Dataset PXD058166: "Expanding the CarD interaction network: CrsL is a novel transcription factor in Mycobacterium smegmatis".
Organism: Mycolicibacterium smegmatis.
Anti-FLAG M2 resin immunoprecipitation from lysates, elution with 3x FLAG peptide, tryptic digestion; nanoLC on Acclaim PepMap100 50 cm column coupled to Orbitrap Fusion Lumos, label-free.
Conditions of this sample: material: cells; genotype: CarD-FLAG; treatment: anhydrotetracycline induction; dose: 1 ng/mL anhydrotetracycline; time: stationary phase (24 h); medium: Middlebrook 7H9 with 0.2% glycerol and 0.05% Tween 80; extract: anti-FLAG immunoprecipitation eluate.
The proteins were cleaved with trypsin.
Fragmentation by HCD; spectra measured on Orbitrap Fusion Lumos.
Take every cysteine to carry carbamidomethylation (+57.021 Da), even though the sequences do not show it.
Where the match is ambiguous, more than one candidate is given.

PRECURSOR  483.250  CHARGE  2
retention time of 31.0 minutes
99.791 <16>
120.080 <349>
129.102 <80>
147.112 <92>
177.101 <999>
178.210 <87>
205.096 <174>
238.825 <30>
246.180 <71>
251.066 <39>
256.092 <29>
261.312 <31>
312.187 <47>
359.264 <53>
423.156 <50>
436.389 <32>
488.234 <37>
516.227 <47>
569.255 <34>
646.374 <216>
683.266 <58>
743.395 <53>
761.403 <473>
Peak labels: {"a2": 177.101, "y7": 761.403, "immonium F": 120.080, "y6": 646.374, "b2": 205.096, "y1": 147.112, "y1-18": 129.102, "y2": 246.180, "y7-18": 743.395, "y3": 359.264}
Likeliest peptide: GFDGTELVK
ID confidence: 0.99
PTMs: none
Formula: C43H68N10O15
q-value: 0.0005
Protein match: Bbc-1 (MSMEI_1315, I7FFZ0)
Position in protein: 264-272
Species: Mycolicibacterium smegmatis